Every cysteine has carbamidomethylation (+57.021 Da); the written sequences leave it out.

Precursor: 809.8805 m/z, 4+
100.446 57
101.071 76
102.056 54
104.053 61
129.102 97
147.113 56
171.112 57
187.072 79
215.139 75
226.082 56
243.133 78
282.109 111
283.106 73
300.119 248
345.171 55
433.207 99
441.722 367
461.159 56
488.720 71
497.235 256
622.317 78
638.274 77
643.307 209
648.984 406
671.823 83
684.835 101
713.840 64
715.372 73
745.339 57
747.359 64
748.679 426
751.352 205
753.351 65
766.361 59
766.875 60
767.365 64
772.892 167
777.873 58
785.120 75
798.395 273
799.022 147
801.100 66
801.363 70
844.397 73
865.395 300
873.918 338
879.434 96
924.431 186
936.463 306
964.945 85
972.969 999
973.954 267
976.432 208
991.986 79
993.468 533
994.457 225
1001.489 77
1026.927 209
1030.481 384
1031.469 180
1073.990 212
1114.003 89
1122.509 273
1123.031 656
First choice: LEEHLENQPSDPTNTYARPAEPVEEENK (near certain, 99%)
PTMs: none
Monoisotopic mass: 3235.4905 Da
Protein: Phosphatidylcholine:ceramide cholinephosphotransferase 2 (SGMS2, Q8NHU3)
Position in protein: 9-36
Taxon: Homo sapiens
Neutral mass: 3235.493 Da
What each peak is: 101.071 (immonium Q), 102.056 (immonium E), 129.102 (y1-18), 147.113 (y1), 215.139 (a2), 243.133 (b2), 282.109 (int. PSD-18), 300.119 (int. PSD), 433.207 (b7(2+)), 488.720 (b8-17(2+)), 497.235 (b8(2+)), 622.317 (b5), 638.274 (b11-17(2+)), 648.984 (y17(3+)), 684.835 (y12(2+)), 747.359 (y6), 748.679 (y20(3+)), 751.352 (b6), 766.361 (y13(2+)), 844.397 (y7), 865.395 (b7), 873.918 (y15(2+)), 924.431 (y16(2+)), 972.969 (y17(2+)), 976.432 (b8-17), 993.468 (b8), 1030.481 (y18(2+)), 1073.990 (y19(2+)), 1114.003 (y20-17(2+)), 1122.509 (y20(2+))

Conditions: Species: Homo sapiens. Sample details: material: colorectal tissue, microdissected cells (FFPE); clinical group: cancer. Proteolysis: trypsin. The method of fragmentation was HCD.